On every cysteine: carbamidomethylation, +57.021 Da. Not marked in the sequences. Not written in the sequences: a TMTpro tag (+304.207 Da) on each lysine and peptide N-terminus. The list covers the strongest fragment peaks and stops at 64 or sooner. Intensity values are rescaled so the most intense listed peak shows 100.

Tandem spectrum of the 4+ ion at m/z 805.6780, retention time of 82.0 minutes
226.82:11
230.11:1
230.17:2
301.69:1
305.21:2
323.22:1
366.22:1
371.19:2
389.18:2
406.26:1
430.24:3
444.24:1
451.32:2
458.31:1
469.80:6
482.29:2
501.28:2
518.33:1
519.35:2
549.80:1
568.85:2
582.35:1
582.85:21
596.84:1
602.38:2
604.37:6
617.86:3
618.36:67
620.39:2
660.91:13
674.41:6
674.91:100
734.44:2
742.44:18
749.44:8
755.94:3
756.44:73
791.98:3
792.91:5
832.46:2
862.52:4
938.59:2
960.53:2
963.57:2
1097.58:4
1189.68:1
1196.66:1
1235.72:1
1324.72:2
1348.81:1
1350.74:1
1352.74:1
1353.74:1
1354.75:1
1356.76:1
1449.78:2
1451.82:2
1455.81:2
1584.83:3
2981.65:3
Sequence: TLTELTQTSGDALPYQVHQFAIAPASR
Chance of being right: 90%
Molecular formula: C137[13C]7H228N36[15N]2O45; Explained intensity: 11%; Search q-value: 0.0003; Observed mass: 3218.683 Da
Fragment matches:
- whole tag, 305.21
- b1+, 406.26
- y4+, 430.24
- y5+, 501.28
- b2+, 519.35
- b3-H2O+, 602.38
- b3+, 620.39
- b4+, 749.44
- y14++, 792.91
- y8+, 832.46
- b5+, 862.52
- y9+, 960.53
- b6+, 963.57
- y10+, 1097.58
- y11+, 1196.66
- y12+, 1324.72
- y14+, 1584.83

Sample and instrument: For digestion, trypsin was used. The spectra were recorded on Orbitrap Fusion Lumos.